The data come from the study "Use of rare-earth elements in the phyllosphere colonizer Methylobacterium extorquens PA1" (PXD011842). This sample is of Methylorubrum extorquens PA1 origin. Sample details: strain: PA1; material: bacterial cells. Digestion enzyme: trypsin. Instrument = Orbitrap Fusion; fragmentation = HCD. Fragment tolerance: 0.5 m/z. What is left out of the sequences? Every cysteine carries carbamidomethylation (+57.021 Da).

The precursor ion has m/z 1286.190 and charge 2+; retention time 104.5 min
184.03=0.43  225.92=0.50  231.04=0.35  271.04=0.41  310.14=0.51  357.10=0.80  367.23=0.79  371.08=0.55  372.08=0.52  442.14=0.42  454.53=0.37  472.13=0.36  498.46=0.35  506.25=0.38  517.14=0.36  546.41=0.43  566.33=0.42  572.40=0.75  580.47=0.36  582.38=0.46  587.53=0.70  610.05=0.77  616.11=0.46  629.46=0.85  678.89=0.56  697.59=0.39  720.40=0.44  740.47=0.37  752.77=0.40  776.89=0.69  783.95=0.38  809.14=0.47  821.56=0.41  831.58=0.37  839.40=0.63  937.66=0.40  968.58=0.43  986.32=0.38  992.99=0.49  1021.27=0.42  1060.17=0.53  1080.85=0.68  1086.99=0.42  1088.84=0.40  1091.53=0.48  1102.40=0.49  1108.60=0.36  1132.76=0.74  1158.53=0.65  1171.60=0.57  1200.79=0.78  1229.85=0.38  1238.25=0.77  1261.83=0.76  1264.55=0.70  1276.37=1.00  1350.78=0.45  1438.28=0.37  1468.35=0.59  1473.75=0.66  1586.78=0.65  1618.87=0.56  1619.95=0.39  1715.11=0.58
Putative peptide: TALQDAASVAGLLVTTEAMVADAPKK (90%)
Calculated monoisotopic mass: 2570.3626 Da
Explained intensity: 14%
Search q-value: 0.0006
Precursor neutral mass: 2570.365 Da
Peak labels: b6-H2O 582.38, y6 629.46, b8-H2O 740.47, b11-NH3 968.58, y12 1261.83, y14 1473.75, y15 1586.78, y17 1715.11